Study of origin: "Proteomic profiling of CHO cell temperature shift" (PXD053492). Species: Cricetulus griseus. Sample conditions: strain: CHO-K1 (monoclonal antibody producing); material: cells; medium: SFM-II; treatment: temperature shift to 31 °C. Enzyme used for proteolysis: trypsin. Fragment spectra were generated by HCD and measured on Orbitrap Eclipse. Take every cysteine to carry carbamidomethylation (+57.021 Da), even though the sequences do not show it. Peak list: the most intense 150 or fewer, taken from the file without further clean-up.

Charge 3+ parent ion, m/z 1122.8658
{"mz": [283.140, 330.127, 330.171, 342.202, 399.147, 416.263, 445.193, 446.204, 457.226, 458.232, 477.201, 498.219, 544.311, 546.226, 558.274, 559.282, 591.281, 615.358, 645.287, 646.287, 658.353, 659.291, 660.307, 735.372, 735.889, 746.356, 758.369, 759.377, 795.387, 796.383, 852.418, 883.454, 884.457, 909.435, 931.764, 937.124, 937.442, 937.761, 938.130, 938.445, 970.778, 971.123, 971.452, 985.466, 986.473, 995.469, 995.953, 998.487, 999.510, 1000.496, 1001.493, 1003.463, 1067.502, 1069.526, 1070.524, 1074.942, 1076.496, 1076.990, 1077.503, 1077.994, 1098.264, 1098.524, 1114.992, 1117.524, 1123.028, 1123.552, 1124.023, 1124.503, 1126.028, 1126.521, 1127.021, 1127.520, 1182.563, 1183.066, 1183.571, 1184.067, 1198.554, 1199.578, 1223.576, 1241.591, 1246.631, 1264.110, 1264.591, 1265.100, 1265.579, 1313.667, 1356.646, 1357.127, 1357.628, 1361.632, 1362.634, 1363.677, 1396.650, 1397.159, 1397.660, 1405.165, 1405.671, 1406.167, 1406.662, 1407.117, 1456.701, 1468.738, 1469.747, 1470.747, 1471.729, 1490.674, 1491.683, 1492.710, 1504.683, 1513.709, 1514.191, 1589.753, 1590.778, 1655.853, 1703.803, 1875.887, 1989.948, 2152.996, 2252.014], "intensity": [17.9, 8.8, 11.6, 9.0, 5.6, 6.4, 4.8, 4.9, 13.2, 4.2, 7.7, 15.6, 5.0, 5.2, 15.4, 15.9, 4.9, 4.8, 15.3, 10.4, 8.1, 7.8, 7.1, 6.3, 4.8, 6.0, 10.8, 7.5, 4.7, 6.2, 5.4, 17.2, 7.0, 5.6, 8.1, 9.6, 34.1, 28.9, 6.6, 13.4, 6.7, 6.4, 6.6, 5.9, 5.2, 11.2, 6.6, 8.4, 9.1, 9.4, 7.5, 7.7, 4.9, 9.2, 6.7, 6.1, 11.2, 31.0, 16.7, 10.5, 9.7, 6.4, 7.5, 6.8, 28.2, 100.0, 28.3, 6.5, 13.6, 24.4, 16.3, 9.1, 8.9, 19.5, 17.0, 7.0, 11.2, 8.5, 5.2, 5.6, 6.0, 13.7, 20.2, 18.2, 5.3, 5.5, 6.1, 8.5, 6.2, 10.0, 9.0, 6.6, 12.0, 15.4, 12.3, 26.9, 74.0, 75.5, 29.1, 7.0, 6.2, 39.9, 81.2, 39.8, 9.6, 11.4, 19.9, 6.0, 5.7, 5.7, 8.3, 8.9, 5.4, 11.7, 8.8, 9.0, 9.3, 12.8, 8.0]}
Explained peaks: y3 416.263, y4 544.311, y5 615.358, y7 883.454, y8 998.487, y9 1069.526, y10 1198.554, y11 1361.632, y12 1490.674, y13 1589.753, y13²⁺ 795.387, y15²⁺ 909.435, y18²⁺ 1076.496, y19²⁺ 1126.028, y20²⁺ 1182.563, y21²⁺ 1264.110, y23²⁺ 1356.646, y24²⁺ 1405.165, b3 342.202, b4 457.226, b5 558.274, b9 1003.463, b13 1492.710, y10-NH3²⁺ 591.281, y18-H2O²⁺ 1067.502, y19-NH3²⁺ 1117.524, y24-NH3²⁺ 1396.650, y26-NH3²⁺ 1504.683, b9-H2O 985.466, internal PGQ 283.140, internal PGQY 446.204, internal PGQYLV 658.353, b4 M+1 458.232, y7 M+1 884.457, b9-H2O M+1 986.473, y9 M+1 1070.524, y19²⁺ M+1 1126.521, y19²⁺ M+2 1127.021, y19²⁺ M+3 1127.520, y20²⁺ M+1 1183.066, y20²⁺ M+2 1183.571, y20²⁺ M+3 1184.067, y11 M+1 1362.634, y24-NH3²⁺ M+1 1397.159, y24-NH3²⁺ M+2 1397.660, y24²⁺ M+1 1405.671, y24²⁺ M+2 1406.167, y24²⁺ M+3 1406.662, y12 M+1 1491.683
Hits:
1. DLLDTPGQYLVYNGDLVEYEADHMAQLQR: almost certain
Modifications: none; Share of listed intensity explained: 41%; Bond coverage: 20 of 28; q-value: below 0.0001